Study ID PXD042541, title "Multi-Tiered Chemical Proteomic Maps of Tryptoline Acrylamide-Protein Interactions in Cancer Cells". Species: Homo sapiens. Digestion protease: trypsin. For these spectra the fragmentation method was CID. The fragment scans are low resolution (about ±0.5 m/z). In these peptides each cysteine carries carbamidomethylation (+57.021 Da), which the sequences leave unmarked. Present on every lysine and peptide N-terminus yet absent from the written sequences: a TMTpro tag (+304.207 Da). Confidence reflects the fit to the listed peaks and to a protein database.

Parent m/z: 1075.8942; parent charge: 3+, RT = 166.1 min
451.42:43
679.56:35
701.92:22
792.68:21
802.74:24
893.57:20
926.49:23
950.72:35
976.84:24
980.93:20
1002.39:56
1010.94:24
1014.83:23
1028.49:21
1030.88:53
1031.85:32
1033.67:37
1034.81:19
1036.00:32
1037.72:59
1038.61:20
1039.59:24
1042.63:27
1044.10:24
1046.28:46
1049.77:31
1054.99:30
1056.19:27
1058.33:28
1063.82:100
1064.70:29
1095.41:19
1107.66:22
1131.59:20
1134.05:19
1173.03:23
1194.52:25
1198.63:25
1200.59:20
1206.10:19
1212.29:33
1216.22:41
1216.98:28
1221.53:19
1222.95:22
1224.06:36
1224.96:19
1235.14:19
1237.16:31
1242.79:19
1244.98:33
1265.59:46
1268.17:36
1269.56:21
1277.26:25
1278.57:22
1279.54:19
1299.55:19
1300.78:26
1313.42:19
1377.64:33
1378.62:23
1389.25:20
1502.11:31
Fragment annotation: 451.42 y1, 679.56 y3, 792.68 y4, 893.57 y5, 950.72 y6, 1037.72 y7, 1269.56 y19^2+, 802.74 b5, 1030.88 b7, 1002.39 b15^2+, 1095.41 b16^2+, 1031.85 b7 isotope, 1038.61 y7 isotope
First choice: VGDIIDINEEVEEGWWSGTLNNK
Probability: 99%
Modified residues: only the fixed ones; Precursor error: +3.7 ppm; Share of listed intensity explained: 24%; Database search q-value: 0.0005; Protein: CD2-associated protein (CD2AP, Q9Y5K6); Residues: 131-153; Taxon: Homo sapiens; Neutral mass: 3224.661 Da